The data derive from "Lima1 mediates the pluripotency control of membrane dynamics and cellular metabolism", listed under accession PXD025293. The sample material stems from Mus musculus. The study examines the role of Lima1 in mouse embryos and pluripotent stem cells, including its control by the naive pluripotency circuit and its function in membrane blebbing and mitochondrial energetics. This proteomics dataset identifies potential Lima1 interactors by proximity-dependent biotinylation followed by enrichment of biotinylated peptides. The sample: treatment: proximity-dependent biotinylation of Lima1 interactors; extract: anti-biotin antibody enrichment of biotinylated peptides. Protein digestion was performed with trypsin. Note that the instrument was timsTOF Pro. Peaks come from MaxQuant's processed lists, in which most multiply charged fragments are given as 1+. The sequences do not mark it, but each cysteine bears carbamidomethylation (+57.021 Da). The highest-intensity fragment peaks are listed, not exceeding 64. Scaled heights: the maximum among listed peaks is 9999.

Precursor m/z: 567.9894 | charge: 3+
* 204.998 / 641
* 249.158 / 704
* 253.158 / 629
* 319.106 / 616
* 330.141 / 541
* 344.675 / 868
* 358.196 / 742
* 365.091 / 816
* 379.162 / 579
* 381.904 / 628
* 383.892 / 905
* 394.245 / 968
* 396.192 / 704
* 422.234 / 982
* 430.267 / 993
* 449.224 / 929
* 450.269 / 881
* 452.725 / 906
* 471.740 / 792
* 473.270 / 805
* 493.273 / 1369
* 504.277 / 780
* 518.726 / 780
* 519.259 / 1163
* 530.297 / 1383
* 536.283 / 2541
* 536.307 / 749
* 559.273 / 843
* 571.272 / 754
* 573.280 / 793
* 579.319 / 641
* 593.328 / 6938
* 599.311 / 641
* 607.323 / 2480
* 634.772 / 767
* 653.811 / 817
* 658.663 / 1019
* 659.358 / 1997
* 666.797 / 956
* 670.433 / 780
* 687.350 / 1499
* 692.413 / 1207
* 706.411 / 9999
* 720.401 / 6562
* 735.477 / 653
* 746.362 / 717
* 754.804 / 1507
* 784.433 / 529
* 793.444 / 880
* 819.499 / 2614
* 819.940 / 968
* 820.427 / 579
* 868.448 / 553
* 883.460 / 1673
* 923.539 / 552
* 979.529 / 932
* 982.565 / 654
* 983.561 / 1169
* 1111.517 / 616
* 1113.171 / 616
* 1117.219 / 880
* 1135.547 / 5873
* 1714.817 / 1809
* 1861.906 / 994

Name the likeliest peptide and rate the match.
NPPNLALYLLGFELK
Assignment confidence: 99%

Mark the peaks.
706.411 (y6) | 593.328 (y5) | 720.401 (b7) | 819.499 (y7) | 536.283 (b5) | 607.323 (b6) | 883.460 (b8) | 493.273 (internal PPNLA) | 519.259 (b5-NH3) | 979.529 (b9-NH3) | 536.307 (y4) | 982.565 (y8)

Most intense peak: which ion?
m/z: 706.411 | Ion: y6 | Description: the last 6 residues (LGFELK), charge 1+